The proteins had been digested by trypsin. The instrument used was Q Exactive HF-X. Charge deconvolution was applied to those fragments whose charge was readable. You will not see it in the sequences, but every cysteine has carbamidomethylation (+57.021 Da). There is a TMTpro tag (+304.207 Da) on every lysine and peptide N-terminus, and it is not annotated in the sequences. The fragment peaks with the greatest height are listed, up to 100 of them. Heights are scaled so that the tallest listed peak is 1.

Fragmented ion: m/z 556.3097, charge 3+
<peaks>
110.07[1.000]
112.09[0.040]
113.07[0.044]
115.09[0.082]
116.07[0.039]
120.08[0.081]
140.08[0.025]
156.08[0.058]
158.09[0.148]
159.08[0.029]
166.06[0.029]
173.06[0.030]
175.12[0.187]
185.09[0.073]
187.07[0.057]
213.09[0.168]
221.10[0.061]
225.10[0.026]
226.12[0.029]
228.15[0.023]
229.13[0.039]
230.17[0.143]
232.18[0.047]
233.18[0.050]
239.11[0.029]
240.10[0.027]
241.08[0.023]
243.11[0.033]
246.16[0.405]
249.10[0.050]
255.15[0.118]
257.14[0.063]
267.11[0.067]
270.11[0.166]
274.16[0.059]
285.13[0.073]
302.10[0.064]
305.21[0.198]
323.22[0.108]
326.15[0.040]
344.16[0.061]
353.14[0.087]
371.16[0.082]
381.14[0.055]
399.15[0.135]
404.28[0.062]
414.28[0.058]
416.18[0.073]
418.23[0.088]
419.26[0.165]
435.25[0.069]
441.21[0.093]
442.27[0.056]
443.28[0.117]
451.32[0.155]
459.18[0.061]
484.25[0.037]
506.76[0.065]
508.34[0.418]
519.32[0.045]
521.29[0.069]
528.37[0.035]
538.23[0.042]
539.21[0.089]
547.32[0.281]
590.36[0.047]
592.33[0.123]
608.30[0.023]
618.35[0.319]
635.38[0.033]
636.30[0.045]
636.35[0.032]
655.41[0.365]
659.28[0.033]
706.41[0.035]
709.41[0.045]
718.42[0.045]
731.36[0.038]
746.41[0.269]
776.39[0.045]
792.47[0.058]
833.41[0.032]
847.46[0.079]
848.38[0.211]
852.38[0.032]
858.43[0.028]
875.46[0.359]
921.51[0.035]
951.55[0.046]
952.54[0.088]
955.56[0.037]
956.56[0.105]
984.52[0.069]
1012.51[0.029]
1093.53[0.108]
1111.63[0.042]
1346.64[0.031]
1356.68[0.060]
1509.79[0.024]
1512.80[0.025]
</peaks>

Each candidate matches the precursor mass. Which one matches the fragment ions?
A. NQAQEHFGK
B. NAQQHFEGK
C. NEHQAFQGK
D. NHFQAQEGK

Answer: A

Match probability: 99%
Identified fragments: {"110.07": "immonium H", "508.34": "y2", "655.41": "y3", "875.46": "b5", "618.35": "b3", "547.32": "b2", "746.41": "b4", "305.21": "cleaved tag", "419.26": "b1", "451.32": "y1", "120.08": "immonium F", "847.46": "a5", "285.13": "int HF", "984.52": "a6", "267.11": "int EH", "506.76": "b6 2+", "257.14": "int HF-CO", "792.47": "y4", "249.10": "int EH-H2O", "590.36": "a3", "519.32": "a2", "718.42": "a4", "921.51": "y5", "239.11": "int EH-CO", "1012.51": "b6", "858.43": "b5-NH3"}